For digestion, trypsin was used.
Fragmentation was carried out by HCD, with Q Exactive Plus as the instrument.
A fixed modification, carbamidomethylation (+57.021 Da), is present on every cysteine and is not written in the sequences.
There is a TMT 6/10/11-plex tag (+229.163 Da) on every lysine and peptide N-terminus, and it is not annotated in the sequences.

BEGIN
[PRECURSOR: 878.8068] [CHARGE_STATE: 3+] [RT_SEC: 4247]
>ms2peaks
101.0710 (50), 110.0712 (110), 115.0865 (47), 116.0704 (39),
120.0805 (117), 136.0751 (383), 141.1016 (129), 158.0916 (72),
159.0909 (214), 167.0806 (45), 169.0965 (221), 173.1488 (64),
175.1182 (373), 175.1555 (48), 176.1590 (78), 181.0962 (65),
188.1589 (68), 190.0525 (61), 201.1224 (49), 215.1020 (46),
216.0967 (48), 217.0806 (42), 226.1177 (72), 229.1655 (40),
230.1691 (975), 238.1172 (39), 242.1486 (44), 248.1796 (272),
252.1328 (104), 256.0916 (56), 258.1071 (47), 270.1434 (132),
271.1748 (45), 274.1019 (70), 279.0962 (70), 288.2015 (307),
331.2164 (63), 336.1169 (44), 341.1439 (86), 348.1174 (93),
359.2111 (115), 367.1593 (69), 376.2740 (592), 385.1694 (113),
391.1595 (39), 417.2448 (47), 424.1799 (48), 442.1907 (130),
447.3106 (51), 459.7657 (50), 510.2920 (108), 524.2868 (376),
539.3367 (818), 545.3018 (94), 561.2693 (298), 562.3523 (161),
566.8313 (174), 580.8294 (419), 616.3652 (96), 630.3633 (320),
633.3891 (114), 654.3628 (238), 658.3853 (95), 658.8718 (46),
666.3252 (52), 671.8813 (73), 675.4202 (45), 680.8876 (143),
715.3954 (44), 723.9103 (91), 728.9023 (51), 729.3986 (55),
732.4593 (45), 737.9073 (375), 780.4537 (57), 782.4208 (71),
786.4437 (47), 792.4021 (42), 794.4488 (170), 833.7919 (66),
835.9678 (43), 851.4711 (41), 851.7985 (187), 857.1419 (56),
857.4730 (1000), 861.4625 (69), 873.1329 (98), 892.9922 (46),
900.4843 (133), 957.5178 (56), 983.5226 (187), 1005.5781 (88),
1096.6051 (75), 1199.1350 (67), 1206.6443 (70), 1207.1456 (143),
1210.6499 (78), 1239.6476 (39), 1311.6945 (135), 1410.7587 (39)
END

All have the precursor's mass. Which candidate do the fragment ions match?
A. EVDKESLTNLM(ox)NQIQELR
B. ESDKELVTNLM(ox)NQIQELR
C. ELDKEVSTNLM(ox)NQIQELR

Result: B, ESDKELVTNLM(ox)NQIQELR.

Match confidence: 0.99
Labelled peaks:
y1 175.1182
y2 288.2015
y3 417.2448
y4 545.3018
y5 658.3853
y6 786.4437
y7 900.4843
b1 359.2111
b3 561.2693
b4 2+ 459.7657
b5 2+ 524.2868
b6 2+ 580.8294
b7 2+ 630.3633
b8 2+ 680.8876
b9 2+ 737.9073
b10 2+ 794.4488
y1-NH3 158.0916
y2-NH3 271.1748
y8-CH4SO 983.5226
y9-CH4SO 1096.6051
y10-CH4SO 1210.6499
y11-CH4SO 1311.6945
y12-CH4SO 1410.7587
b8-H2O 2+ 671.8813
b9-H2O 2+ 728.9023
b9-NH3 2+ 729.3986
a1 331.2164
prec-CH4SO 3+ 857.4730
prec-NH3 3+ 873.1329
Q immonium 101.0710
whole tag 230.1691